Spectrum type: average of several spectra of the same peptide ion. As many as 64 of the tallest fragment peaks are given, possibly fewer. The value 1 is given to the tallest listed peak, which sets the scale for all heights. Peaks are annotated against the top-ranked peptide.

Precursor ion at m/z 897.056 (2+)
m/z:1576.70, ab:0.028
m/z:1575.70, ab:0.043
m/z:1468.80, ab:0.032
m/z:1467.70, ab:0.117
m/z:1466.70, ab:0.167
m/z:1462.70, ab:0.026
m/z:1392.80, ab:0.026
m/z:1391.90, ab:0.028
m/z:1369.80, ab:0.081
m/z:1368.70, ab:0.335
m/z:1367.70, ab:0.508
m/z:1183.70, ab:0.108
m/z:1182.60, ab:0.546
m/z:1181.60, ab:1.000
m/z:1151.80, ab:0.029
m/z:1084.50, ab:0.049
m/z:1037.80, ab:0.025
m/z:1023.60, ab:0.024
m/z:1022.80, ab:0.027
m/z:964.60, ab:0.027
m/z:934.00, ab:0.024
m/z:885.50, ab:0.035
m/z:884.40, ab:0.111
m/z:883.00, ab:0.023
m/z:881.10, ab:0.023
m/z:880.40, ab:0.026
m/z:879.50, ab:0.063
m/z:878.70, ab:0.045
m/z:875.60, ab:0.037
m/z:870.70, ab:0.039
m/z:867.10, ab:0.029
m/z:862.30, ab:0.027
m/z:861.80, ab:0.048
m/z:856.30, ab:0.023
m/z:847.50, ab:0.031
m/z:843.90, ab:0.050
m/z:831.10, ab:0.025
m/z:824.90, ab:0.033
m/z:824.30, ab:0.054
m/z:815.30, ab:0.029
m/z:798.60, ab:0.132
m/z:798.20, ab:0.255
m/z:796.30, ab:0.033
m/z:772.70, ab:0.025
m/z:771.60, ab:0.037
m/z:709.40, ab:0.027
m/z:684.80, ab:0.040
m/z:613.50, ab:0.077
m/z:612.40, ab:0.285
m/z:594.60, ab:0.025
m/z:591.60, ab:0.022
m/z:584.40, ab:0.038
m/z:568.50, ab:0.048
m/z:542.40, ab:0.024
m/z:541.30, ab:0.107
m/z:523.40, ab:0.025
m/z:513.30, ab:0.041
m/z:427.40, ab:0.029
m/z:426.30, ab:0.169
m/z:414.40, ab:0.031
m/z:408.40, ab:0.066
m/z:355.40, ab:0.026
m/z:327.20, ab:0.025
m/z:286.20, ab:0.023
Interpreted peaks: 884.40 y8, 1084.50 y10 +SI, 1181.60 y11 +P, 1367.70 y12 +W, 1466.70 y13 +V, 798.20 y14++ +K, 847.50 y15++ +V, 327.20 b3 +VVK, 426.30 b4 +V, 612.40 b5 +W, 709.40 b6 +P, 796.30 b7 +S, 1462.70 b13, 1575.70 b14 +I, 584.40 a5, 427.40 b4 iso1, 613.50 b5 iso1, 885.50 y8 iso1, 1182.60 y11 iso1, 1368.70 y12 iso1, 1467.70 y13 iso1, 1576.70 b14 iso1
Proposed sequence: VVKVWPSILQQIAIAK
Est. probability: 99%
PTMs: none
Formula: C86H145N21O20
Calculated monoisotopic mass: 1792.0975 Da
Intensity explained: 70%
Bond coverage: 10 of 15
Order not shown by the fragments: L9-A13, A15-K16

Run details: Organism of origin: Escherichia coli. The fragments were produced by CID. The fragment scans are low resolution (about ±0.5 m/z).